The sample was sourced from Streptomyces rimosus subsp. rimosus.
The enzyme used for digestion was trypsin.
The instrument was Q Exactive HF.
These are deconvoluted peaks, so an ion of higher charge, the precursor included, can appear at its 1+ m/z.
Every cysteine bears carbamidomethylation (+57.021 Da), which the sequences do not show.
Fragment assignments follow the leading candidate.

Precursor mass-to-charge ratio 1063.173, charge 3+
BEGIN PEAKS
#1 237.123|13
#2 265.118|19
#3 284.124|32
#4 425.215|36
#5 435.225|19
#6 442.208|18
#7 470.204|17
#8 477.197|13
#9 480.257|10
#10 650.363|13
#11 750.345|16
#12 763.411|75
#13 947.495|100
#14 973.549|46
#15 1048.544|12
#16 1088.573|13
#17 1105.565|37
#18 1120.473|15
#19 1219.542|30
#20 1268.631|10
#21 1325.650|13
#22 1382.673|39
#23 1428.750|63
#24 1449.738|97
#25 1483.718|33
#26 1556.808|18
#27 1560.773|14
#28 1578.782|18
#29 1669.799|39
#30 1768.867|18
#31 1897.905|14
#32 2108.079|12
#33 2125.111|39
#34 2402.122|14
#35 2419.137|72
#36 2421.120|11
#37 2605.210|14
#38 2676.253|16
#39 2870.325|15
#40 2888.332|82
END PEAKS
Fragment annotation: {"480.257": "y_4", "650.363": "y_6 +AV", "947.495": "y_9 +PAE", "1048.544": "y_10 +T", "1105.565": "y_11 +G", "1268.631": "y_12 +Y", "1325.650": "y_13 +G", "1382.673": "y_14 +G", "1483.718": "y_15 +T", "1669.799": "y_16 +W", "1768.867": "y_17 +V", "1897.905": "y_18 +E", "2419.137": "y_23", "2605.210": "y_24 +W", "2676.253": "y_25 +A", "2888.332": "y_27 +PD", "2402.122": "y_23-NH3", "2870.325": "y_27-H2O", "284.124": "internal PDA", "470.204": "internal PDAW"}
Possible peptides:
* SIVPDAWPEGTHEVWTGGYGTPAEAVAAYR 0.98
Calculated monoisotopic mass: 3186.5047 Da | Source protein: Leucine--tRNA ligase (leuS, A0ABY3Z6D1) | Position in protein: 343-372 | Observed mass: 3186.497 Da | Order taken from the database: S1-V3, P4-D5, P8-H12, P22-E24, A25-V26, A27-R30